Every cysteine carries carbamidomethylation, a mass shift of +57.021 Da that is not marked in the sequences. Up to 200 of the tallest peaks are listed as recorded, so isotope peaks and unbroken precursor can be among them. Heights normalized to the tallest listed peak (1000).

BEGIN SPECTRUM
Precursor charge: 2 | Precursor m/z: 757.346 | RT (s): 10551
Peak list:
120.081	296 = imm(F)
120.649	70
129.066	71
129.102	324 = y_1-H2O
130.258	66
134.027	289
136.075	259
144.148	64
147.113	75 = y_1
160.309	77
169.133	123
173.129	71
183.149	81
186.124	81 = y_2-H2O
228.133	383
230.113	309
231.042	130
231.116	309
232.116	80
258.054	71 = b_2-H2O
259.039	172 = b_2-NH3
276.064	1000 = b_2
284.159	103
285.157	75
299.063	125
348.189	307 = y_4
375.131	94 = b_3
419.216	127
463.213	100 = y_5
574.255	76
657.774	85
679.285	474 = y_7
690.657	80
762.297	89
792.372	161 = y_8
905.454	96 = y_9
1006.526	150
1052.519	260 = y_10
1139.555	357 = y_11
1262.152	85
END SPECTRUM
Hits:
1) CN(deam)VSFLLSEDGSGK 0.99
Modified residues: deamidation on N2; Formula: C63H100N16O25S; Share of listed intensity explained: 53%; Measured neutral mass: 1512.677 Da; Stretches of unproven order: C1-N2, S8-E9, G11-G13

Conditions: Sample source (organism): Homo sapiens. Recorded for this sample: method: SILAC spike-in standard, Q Exactive LC-MS/MS. Digested with trypsin. The peptide ions were fragmented by HCD.